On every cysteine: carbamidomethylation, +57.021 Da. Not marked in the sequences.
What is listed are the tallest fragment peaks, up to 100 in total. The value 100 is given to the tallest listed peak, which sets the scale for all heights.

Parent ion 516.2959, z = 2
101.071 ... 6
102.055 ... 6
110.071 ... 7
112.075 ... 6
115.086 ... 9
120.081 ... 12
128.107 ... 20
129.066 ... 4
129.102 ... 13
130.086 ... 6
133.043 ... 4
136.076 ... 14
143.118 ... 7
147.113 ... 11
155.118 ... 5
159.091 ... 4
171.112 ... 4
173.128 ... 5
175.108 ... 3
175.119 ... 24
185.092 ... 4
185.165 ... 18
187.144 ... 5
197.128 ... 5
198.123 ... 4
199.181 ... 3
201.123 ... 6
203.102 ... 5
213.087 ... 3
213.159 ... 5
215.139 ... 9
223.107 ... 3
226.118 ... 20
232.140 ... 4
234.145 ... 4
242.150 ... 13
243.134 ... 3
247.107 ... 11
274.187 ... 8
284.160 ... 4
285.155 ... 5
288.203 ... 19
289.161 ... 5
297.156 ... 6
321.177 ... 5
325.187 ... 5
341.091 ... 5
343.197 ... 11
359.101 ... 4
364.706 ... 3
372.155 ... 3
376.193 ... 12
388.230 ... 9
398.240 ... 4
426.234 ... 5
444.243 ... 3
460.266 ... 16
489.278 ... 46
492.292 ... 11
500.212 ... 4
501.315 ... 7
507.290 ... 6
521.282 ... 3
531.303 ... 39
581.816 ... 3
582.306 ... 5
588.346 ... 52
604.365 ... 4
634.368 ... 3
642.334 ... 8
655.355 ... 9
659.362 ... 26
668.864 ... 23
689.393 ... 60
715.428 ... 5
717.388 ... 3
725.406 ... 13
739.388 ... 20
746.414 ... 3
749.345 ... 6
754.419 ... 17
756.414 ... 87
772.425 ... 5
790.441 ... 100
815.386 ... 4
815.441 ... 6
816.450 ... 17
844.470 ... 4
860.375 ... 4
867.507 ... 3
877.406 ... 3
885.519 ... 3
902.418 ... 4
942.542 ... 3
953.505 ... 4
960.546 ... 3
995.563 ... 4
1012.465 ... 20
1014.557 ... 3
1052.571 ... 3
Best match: AGITTVLNSR
Match confidence: confident
Mods: none; Chemical formula: C43H78N14O15; Cleavages seen: 8 of 9; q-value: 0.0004
What each peak is: 101.071 [a_2], 129.066 [b_2], 175.119 [y_1], 242.150 [b_3], 325.187 [b_4-H2O], 343.197 [b_4], 376.193 [y_3], 426.234 [b_5-H2O], 444.243 [b_5], 489.278 [y_4], 507.290 [precursor-H2O²⁺], 588.346 [y_5], 689.393 [y_6], 772.425 [y_7-H2O], 790.441 [y_7], 885.519 [y_8-H2O], 942.542 [y_9-H2O], 960.546 [y_9]

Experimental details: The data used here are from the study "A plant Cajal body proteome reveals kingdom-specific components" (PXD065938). Taxon: Nicotiana benthamiana. The peptides result from digestion with trypsin. Note that fragments of known charge are reported as if singly charged.